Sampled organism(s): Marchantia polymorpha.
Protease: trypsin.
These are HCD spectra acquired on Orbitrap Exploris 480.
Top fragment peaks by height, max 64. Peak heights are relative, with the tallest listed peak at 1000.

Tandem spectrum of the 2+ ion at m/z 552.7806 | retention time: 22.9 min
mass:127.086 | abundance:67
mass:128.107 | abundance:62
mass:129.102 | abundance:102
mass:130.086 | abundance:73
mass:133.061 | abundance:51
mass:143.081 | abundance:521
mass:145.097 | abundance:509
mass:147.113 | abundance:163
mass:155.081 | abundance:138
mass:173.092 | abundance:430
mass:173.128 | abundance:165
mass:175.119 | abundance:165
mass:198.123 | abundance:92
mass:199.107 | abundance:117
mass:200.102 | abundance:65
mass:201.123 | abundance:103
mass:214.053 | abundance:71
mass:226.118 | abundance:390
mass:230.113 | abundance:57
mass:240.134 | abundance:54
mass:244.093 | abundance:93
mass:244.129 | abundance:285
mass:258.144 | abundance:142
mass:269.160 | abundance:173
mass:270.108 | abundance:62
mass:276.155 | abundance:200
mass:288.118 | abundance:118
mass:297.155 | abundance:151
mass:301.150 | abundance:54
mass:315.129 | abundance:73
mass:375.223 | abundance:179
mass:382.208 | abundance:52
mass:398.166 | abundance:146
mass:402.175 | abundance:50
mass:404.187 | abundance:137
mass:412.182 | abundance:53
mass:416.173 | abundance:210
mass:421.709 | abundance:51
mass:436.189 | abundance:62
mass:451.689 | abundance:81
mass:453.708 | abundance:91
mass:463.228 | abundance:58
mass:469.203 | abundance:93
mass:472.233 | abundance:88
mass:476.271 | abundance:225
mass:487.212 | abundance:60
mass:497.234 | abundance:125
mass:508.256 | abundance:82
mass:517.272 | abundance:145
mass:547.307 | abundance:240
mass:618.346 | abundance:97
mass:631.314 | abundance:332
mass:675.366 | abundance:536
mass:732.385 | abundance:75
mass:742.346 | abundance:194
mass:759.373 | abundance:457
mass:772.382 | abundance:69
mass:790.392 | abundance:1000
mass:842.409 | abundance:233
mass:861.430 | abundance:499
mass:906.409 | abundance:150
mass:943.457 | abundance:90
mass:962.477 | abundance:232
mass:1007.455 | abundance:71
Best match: AATAN[+0.9840]GAATVEK
Est. probability: 0.99
Mods: deamidation on N5
Calculated monoisotopic mass: 1103.5459 Da
Mass error: +0.7 ppm
Share of listed intensity explained: 65%
Bond coverage: 10 of 11
Neutral mass: 1103.547 Da
Stretches of unproven order: none
Annotated peaks:
mass:127.086 | abundance:67 | label:none
mass:128.107 | abundance:62 | label:none
mass:129.102 | abundance:102 | label:y1-H2O
mass:130.086 | abundance:73 | label:y1-NH3
mass:133.061 | abundance:51 | label:none
mass:143.081 | abundance:521 | label:b2
mass:145.097 | abundance:509 | label:int AT-CO
mass:147.113 | abundance:163 | label:y1
mass:155.081 | abundance:138 | label:int AT-H2O
mass:173.092 | abundance:430 | label:int AT
mass:173.128 | abundance:165 | label:int TV-CO
mass:175.119 | abundance:165 | label:none
mass:198.123 | abundance:92 | label:none
mass:199.107 | abundance:117 | label:none
mass:200.102 | abundance:65 | label:int GAA
mass:201.123 | abundance:103 | label:int TV
mass:214.053 | abundance:71 | label:none
mass:226.118 | abundance:390 | label:b3-H2O
mass:230.113 | abundance:57 | label:none
mass:240.134 | abundance:54 | label:none
mass:244.093 | abundance:93 | label:int AN[+0.9840]G
mass:244.129 | abundance:285 | label:b3
mass:258.144 | abundance:142 | label:y2-H2O
mass:269.160 | abundance:173 | label:none
mass:270.108 | abundance:62 | label:int TAN[+0.9840]-H2O
mass:276.155 | abundance:200 | label:y2
mass:288.118 | abundance:118 | label:int TAN[+0.9840]
mass:297.155 | abundance:151 | label:b4-H2O
mass:301.150 | abundance:54 | label:int GAAT
mass:315.129 | abundance:73 | label:int AN[+0.9840]GA
mass:375.223 | abundance:179 | label:y3
mass:382.208 | abundance:52 | label:none
mass:398.166 | abundance:146 | label:none
mass:402.175 | abundance:50 | label:none
mass:404.187 | abundance:137 | label:none
mass:412.182 | abundance:53 | label:b5-H2O
mass:416.173 | abundance:210 | label:none
mass:421.709 | abundance:51 | label:none
mass:436.189 | abundance:62 | label:none
mass:451.689 | abundance:81 | label:none
mass:453.708 | abundance:91 | label:none
mass:463.228 | abundance:58 | label:none
mass:469.203 | abundance:93 | label:b6-H2O
mass:472.233 | abundance:88 | label:none
mass:476.271 | abundance:225 | label:y4
mass:487.212 | abundance:60 | label:b6
mass:497.234 | abundance:125 | label:none
mass:508.256 | abundance:82 | label:y11-H2O++
mass:517.272 | abundance:145 | label:none
mass:547.307 | abundance:240 | label:y5
mass:618.346 | abundance:97 | label:y6
mass:631.314 | abundance:332 | label:none
mass:675.366 | abundance:536 | label:y7
mass:732.385 | abundance:75 | label:none
mass:742.346 | abundance:194 | label:none
mass:759.373 | abundance:457 | label:none
mass:772.382 | abundance:69 | label:y8-H2O
mass:790.392 | abundance:1000 | label:y8
mass:842.409 | abundance:233 | label:none
mass:861.430 | abundance:499 | label:y9
mass:906.409 | abundance:150 | label:none
mass:943.457 | abundance:90 | label:none
mass:962.477 | abundance:232 | label:y10
mass:1007.455 | abundance:71 | label:none